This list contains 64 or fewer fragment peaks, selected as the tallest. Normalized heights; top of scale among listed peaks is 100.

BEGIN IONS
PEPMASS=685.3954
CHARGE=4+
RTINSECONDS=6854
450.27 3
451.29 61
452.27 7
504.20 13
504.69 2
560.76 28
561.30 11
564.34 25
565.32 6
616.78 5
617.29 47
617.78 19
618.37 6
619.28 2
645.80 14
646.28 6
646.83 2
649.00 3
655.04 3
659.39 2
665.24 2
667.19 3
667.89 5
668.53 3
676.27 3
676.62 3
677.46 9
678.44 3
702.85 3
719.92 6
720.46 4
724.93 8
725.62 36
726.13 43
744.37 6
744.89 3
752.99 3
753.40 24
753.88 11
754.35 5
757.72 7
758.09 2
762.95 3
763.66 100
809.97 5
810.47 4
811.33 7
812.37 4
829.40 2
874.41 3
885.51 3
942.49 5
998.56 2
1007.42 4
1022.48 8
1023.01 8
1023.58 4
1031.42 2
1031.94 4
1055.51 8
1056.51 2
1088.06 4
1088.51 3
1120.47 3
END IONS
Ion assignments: y1 at 451.29, y1 isotope at 452.27, y2 at 564.34, y2 isotope at 565.32, b9++ at 617.29, b10++ at 645.80, y3 at 677.46, y3 isotope at 678.44, y10++ at 724.93, y11++ at 753.40, b7 at 1007.42, b8 at 1120.47
Putative peptide: [TMTpro]-SVQSDDALLGNPVNFTVILK[TMTpro], probable, 90%
Error: +0.5 ppm; Bonds covered: 7 of 19; Termini: one end was not made by the enzyme

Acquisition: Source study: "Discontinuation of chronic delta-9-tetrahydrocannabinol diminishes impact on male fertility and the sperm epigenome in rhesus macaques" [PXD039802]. The analysed material came from Macaca mulatta. The sample: run type: fraction series; material: seminal fluid; mixed conditions: pre-THC, moderate THC, heavy THC and post-discontinuation samples plus pooled reference. The digest was prepared with trypsin. The peptides were measured on Orbitrap Fusion. Low-resolution MS/MS; allow 0.5 m/z on fragment masses.